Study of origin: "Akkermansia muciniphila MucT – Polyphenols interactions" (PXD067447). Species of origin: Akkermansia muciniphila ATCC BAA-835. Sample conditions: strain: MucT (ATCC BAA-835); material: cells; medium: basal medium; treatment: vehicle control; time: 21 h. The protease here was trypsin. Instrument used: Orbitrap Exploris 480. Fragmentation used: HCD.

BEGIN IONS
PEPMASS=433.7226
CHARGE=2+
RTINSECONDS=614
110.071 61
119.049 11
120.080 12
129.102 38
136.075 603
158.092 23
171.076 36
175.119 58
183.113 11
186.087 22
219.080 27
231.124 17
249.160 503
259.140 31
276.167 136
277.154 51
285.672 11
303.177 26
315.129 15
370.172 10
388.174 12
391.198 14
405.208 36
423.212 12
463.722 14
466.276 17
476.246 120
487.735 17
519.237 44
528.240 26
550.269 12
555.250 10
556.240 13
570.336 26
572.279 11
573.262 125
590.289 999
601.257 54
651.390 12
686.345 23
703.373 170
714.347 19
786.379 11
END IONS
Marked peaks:
| m/z | ion |
|---|---|
| 175.119 | y1 +R |
| 276.167 | y2 +T |
| 405.208 | y3 +E |
| 476.246 | y4 +A |
| 590.289 | y5 +N |
| 703.373 | y6 +I |
| 277.154 | b2 +YI |
| 391.198 | b3 +N |
| 158.092 | y1-NH3 |
| 572.279 | y5-H2O |
| 686.345 | y6-NH3 |
| 259.140 | b2-H2O |
| 573.262 | b5-H2O |
| 249.160 | a2 |
| 186.087 | int. NA |
| 315.129 | int. NAE |
| 136.075 | immonium Y |
First choice: YINAETR
Confidence: very strong
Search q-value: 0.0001 | Protein: Ferredoxin (Amuc_1611, B2ULY7) | Protein positions: 288-294 | Species: Akkermansia muciniphila | Neutral mass: 865.431 Da